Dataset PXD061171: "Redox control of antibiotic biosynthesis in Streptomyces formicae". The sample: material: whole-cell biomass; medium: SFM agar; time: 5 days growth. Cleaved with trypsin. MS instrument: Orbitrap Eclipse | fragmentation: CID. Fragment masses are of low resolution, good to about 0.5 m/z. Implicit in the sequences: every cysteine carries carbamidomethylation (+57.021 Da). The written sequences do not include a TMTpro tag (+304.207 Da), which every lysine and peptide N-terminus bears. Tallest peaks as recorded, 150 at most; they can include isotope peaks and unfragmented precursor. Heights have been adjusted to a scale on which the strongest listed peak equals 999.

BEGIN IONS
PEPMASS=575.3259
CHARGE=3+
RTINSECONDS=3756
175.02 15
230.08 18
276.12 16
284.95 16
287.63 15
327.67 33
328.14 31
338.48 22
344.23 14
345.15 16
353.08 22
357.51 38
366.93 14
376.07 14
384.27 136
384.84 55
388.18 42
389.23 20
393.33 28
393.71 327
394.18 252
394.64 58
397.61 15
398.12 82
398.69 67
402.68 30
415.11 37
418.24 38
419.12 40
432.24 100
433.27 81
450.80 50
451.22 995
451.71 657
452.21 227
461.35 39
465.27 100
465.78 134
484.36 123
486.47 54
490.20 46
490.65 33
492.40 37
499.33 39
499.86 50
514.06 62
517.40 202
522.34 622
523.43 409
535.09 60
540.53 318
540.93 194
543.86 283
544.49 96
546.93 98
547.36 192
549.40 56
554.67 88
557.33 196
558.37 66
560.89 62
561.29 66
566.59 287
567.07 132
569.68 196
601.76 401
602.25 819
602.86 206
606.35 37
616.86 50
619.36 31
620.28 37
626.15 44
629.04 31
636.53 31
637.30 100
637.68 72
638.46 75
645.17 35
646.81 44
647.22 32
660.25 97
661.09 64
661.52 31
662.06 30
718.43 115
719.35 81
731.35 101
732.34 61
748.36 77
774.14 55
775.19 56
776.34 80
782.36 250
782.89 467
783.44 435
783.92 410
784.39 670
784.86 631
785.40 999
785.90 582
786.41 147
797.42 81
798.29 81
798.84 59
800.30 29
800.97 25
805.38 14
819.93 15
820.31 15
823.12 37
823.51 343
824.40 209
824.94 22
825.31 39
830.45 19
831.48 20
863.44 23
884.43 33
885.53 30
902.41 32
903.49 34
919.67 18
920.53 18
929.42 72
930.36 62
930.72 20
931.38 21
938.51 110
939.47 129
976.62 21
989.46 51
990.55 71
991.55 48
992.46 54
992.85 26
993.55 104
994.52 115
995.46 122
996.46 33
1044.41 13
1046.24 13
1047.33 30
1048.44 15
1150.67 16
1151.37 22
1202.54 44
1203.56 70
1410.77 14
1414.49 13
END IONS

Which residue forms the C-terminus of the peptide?
That is lysine (K).

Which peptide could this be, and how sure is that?
LRPDDWDAK
Assignment confidence: high, 99%

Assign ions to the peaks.
b4(2+) 393.71 | b1 418.24 | b5(2+) 451.71 | y2 522.34 | b6(2+) 544.49 | b2-NH3 557.33 | b2-NH3 13C 558.37 | precursor-H2O(3+) 569.68 | b7(2+) 602.25 | y3-H2O 619.36 | y3 or b8(2+) 637.30 | y4 823.51 | y4 13C 824.40 | y5 938.51 | y7 1150.67 | b7 1202.54

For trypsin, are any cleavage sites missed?
It has none.